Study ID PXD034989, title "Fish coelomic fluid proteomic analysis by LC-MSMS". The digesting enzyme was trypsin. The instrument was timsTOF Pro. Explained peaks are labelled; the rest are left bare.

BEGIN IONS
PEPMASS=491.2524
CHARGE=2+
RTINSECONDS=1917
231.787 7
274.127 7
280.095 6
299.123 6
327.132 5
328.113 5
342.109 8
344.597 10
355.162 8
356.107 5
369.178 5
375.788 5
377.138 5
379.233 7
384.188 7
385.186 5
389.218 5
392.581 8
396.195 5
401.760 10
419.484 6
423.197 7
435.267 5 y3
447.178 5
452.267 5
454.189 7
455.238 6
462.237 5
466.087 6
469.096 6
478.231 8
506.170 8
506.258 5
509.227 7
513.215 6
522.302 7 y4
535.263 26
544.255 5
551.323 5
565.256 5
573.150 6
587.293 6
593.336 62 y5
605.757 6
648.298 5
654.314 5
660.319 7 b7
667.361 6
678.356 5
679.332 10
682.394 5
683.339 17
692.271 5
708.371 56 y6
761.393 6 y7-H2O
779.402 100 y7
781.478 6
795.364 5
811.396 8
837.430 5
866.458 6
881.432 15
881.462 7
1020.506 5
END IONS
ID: TTADASLFR (99%)
Modified residues: none | Theoretical neutral mass: 980.4927 Da | Precursor error: -2.5 ppm | Share of listed intensity explained: 38% | Bond coverage: 6 of 8 | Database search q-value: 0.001 | From protein: AE binding protein 1 (AEBP1, A0A674B1N8) | Location: 583-591 | Measured neutral mass: 980.490 Da | Order taken from the database: F8-R9